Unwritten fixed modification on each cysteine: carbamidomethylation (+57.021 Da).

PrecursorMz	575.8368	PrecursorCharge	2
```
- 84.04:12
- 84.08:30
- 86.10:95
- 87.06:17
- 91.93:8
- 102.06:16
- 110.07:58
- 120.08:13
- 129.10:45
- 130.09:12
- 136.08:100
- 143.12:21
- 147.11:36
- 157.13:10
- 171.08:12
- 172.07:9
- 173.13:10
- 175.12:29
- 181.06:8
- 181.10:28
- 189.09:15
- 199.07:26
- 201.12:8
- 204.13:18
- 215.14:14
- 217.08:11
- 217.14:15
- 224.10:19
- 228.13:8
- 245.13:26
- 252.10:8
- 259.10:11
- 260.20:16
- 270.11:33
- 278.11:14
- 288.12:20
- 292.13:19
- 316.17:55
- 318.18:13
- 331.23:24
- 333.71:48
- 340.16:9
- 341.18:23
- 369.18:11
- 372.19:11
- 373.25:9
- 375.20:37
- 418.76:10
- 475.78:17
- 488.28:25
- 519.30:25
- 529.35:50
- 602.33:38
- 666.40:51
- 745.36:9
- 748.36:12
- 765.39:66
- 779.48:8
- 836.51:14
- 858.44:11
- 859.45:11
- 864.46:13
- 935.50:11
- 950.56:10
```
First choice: LSNGLHGVVVR - 99%
Modifications: none; Theoretical neutral mass: 1149.6618 Da; Error: -2.4 ppm; Intensity explained: 33%; Bonds covered: 8 of 10; From protein: Metal dependent phosphohydrolase (Cthe_1293, A3DEZ6); Location: 286-296; Taxon: Acetivibrio thermocellus; Measured neutral mass: 1149.659 Da
Peak assignments:
mz,ion
86.10,imm L/I
87.06,imm N
110.07,imm H
173.13,a2
175.12,y1
201.12,b2
259.10,internal SNG
333.71,y6++
372.19,b4
373.25,y3
418.76,y8++
475.78,y9++
519.30,y10++
529.35,y5
666.40,y6
779.48,y7
836.51,y8
950.56,y9
Probable second peptide in the scan: ESAVYNLGNGK, 2+, precursor 576.29. Ions: y1 147.11, y2 204.13, b2 217.08, b3 288.12, y3 318.18, y4 375.20, y5 488.28, y6 602.33, y7 765.39, y8 864.46, y9 935.50

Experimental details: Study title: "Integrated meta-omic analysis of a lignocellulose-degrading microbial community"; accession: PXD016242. Sample conditions: organism: SEM1b microbial consortium (Ruminiclostridium thermocellum, Coprothermobacter proteolyticus, Methanothermobacter thermautotrophicus and others); material: cells from culture; medium: spruce cellulose medium; time: 13 h. Cleaved with trypsin. Recorded with HCD fragmentation (instrument: Q Exactive).